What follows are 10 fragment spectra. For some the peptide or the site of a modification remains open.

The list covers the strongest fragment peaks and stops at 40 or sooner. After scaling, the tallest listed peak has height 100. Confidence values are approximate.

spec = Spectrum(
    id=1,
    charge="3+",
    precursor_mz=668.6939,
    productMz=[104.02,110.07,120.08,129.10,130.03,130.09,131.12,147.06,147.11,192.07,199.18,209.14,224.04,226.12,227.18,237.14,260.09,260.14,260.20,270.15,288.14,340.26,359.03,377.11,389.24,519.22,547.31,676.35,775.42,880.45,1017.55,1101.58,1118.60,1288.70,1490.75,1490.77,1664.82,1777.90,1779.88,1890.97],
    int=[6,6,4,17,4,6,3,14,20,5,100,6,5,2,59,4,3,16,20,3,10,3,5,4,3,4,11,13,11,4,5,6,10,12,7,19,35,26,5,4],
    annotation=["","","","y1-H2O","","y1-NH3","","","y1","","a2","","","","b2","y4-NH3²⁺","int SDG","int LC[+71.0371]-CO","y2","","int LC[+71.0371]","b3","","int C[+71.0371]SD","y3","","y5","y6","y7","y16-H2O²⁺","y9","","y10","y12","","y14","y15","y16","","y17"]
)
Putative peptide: LLLC[+71.0371]SDGLTNKVEGTELK - high
Source protein: Protein phosphatase PrpC (prpC, O34779)

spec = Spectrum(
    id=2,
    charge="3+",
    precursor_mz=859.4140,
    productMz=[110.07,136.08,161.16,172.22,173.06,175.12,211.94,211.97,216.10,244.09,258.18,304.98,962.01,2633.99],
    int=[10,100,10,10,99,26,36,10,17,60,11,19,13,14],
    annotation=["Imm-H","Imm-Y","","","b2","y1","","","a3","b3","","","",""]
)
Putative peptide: DGAYGSLFIHIDGDEEEVQNVIR - low

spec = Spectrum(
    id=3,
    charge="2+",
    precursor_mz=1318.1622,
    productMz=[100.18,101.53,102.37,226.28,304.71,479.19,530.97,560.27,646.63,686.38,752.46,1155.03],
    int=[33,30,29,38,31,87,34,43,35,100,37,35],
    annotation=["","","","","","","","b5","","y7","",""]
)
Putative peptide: DLPAYMVPAVFIQM[Oxidation]DELPLTGNGK - low or DLPAYM[Oxidation]VPAVFIQMDELPLTGNGK - very low
The peaks do not settle the modification site.

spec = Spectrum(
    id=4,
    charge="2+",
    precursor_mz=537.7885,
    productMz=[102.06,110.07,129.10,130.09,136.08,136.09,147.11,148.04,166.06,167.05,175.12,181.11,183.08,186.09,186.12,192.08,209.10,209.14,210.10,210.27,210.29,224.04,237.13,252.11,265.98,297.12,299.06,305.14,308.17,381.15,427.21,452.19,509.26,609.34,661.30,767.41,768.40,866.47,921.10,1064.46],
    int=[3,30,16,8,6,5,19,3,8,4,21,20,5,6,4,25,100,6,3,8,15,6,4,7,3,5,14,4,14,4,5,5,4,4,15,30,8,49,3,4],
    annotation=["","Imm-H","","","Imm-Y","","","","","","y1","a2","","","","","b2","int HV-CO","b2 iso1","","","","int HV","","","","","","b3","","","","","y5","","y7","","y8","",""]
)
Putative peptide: AHVGTGTIYR - high
Modified residues: none
Calculated monoisotopic mass: 1073.5618 Da
Source protein: HTH-type transcriptional repressor FatR (fatR, O08335)
Order not shown by the fragments: A1-H2, G4-T5, G6-Y9

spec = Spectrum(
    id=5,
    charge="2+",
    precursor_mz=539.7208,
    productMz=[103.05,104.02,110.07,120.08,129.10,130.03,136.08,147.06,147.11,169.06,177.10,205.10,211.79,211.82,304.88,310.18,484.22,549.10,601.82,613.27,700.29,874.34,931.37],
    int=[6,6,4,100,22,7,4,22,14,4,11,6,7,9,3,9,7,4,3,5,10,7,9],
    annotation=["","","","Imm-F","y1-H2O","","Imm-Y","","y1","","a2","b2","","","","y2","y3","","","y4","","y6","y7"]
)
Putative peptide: FGC[+71.0371]SEC[+71.0371]YK - high
Source protein: Protein-arginine kinase activator protein (mcsA, P37569)

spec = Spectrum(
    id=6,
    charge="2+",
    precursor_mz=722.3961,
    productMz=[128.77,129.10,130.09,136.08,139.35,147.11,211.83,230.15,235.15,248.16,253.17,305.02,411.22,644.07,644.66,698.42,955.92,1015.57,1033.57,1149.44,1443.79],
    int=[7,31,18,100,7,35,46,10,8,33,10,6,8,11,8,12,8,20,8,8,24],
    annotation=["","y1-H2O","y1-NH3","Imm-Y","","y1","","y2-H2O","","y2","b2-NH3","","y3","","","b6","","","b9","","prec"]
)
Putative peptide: IRVITDAYTYTK - high
Modified residues: none
Calculated monoisotopic mass: 1442.7769 Da
Source protein: Cell wall-binding protein YqgA (yqgA, P54484)
Order not shown by the fragments: I1-D6, A7-T9

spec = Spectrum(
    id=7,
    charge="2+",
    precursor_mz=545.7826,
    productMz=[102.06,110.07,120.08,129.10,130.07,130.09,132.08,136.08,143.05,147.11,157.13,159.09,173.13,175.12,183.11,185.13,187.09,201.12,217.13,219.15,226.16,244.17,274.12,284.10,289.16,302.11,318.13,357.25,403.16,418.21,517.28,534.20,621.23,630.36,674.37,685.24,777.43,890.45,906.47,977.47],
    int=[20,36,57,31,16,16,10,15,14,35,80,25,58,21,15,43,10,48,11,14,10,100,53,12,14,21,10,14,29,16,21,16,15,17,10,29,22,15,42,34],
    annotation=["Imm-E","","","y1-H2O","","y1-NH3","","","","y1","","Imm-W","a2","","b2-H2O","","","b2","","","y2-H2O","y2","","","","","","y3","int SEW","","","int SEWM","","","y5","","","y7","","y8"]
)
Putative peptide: ISSEWMIPK - very high
Modified residues: none
Calculated monoisotopic mass: 1089.5529 Da
Source protein: Ribulokinase (araB, P94524)
Order not shown by the fragments: S3-E4, W5-M6

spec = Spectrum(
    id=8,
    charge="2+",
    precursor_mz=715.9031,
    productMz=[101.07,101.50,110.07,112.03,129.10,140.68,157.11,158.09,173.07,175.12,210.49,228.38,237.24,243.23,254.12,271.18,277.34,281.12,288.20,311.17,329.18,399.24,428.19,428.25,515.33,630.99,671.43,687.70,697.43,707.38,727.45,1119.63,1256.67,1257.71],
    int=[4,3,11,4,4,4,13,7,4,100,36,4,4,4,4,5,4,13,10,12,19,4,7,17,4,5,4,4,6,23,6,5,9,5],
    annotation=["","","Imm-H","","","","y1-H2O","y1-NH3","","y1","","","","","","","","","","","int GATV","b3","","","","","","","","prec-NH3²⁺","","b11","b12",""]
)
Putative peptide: RLEAAGATVHLHR - high
Modified residues: none
Calculated monoisotopic mass: 1429.7902 Da
Source protein: Uncharacterized UDP-glucosyltransferase YdhE (ydhE, O05496)
Order not shown by the fragments: R1-E3, A4-L11

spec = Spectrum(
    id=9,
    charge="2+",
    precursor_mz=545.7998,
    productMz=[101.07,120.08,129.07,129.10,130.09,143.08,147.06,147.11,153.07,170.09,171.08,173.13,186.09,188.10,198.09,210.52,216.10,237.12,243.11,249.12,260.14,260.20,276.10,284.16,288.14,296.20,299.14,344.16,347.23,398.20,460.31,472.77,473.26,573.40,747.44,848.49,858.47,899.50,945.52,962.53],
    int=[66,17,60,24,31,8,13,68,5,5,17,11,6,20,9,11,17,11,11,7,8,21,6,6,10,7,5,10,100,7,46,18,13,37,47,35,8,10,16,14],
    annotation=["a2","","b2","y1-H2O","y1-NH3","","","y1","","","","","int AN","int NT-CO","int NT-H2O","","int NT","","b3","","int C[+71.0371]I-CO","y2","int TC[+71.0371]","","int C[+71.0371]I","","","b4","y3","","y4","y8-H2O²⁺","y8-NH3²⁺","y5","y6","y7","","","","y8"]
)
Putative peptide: GANTC[+71.0371]IISLK - high
Source protein: Glutamine--fructose-6-phosphate aminotransferase [isomerizing] (glmS, P0CI73)

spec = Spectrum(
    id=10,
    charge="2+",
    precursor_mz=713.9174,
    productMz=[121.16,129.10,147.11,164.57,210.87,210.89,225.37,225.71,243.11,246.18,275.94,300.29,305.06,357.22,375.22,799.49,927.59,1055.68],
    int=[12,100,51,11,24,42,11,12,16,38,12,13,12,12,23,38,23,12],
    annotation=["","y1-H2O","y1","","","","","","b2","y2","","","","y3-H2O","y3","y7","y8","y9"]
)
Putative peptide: QNEKKPTLIEVK - very high
Modified residues: none
Calculated monoisotopic mass: 1425.8191 Da
Source protein: Transketolase (tkt, P45694)
Order not shown by the fragments: Q1-N2, P6-I9

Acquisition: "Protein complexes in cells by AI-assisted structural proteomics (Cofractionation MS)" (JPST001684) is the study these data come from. The sample analysed here came from Bacillus subtilis subsp. subtilis str. 168. Proteolysis: trypsin. Acquisition instrument: Q Exactive.